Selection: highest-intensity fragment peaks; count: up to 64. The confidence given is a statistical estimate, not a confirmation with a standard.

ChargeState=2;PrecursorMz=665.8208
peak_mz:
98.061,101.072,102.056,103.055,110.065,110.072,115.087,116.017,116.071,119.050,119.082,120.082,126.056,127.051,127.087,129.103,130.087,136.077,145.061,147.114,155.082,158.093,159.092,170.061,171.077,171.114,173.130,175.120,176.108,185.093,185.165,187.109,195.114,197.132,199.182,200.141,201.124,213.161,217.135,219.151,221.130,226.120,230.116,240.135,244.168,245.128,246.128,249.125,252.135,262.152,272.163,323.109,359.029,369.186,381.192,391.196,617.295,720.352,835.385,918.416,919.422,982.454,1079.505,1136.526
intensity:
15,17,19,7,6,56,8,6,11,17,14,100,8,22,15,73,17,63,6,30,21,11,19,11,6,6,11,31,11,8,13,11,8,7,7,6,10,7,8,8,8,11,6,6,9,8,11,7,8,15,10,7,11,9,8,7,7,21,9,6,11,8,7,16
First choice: PPGPFDSLEESR [confident, 99%]
Mods: none; Formula: C58H87N15O21; Mass error: +5.2 ppm; Matched intensity: 29%; Bonds covered: 9 of 11; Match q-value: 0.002; Protein: Sorting nexin-16 (Snx16, Q8C080); Protein positions: 216-227; Termini: one end was not made by the enzyme
Identified fragments: F immonium = 120.082 | y1 = 175.120 | y6 = 720.352 | E immonium = 102.056 | y10 = 1136.526 | y2 = 262.152 | y1-NH3 = 158.093 | y7 = 835.385 | b2 = 195.114 | y8 = 982.454 | y2-NH3 = 245.128 | b3 = 252.135 | y11^2 = 617.295 | y9 = 1079.505 | y3 = 391.196

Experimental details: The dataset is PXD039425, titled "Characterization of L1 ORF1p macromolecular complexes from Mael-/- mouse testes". The sample analysed here came from Mus musculus. Peptides were generated by digestion with trypsin. For these measurements the instrument was Q Exactive and fragmentation was done by HCD.